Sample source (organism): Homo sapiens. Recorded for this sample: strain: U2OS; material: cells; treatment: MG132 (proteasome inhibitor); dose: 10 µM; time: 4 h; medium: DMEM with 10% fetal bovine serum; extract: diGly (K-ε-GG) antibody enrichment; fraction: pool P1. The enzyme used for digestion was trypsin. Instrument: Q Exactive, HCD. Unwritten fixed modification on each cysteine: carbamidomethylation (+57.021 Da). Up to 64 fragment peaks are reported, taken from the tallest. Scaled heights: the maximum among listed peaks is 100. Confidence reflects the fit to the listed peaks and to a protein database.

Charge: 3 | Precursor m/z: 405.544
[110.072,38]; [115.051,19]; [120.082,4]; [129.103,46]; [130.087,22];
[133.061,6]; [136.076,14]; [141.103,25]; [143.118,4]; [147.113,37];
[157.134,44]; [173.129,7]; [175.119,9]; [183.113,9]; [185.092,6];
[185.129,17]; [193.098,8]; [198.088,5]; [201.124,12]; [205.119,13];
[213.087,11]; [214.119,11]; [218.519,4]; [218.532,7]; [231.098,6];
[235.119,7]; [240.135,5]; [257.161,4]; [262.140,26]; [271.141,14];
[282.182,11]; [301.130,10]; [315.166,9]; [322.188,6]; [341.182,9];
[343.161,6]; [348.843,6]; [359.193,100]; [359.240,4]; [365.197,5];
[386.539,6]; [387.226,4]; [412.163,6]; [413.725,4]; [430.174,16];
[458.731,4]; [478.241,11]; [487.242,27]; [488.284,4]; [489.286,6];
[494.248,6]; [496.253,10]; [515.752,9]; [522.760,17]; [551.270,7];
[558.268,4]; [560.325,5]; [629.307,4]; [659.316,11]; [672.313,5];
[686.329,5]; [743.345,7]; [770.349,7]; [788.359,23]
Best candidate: LAK[+114.0429]EYHPDK
Confidence in the match: almost certain
Explained intensity: 60% | Bonds covered: 8 of 8 | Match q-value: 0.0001 | Organism: Homo sapiens | Observed mass: 1213.610 Da
Explained peaks:
[110.072,38] (imm(H)); [115.051,19] (n/a); [120.082,4] (n/a); [129.103,46] (y1-H2O); [130.087,22] (y1-NH3);
[133.061,6] (n/a); [136.076,14] (imm(Y)); [141.103,25] (n/a); [143.118,4] (n/a); [147.113,37] (y1);
[157.134,44] (a2); [173.129,7] (n/a); [175.119,9] (n/a); [183.113,9] (n/a); [185.092,6] (internal-PD-CO);
[185.129,17] (b2); [193.098,8] (n/a); [198.088,5] (n/a); [201.124,12] (n/a); [205.119,13] (n/a);
[213.087,11] (internal-PD); [214.119,11] (n/a); [218.519,4] (n/a); [218.532,7] (n/a); [231.098,6] (n/a);
[235.119,7] (internal-HP); [240.135,5] (n/a); [257.161,4] (n/a); [262.140,26] (y2); [271.141,14] (n/a);
[282.182,11] (n/a); [301.130,10] (internal-YH); [315.166,9] (n/a); [322.188,6] (n/a); [341.182,9] (y3-H2O);
[343.161,6] (n/a); [348.843,6] (n/a); [359.193,100] (y3); [359.240,4] (n/a); [365.197,5] (n/a);
[386.539,6] (n/a); [387.226,4] (n/a); [412.163,6] (internal-EYH-H2O); [413.725,4] (n/a); [430.174,16] (internal-EYH);
[458.731,4] (n/a); [478.241,11] (y4-H2O); [487.242,27] (n/a); [488.284,4] (n/a); [489.286,6] (n/a);
[494.248,6] (n/a); [496.253,10] (y4); [515.752,9] (y7^2); [522.760,17] (n/a); [551.270,7] (y8^2);
[558.268,4] (n/a); [560.325,5] (n/a); [629.307,4] (n/a); [659.316,11] (y5); [672.313,5] (internal-K[+114.0429]EYH);
[686.329,5] (n/a); [743.345,7] (n/a); [770.349,7] (y6-H2O); [788.359,23] (y6)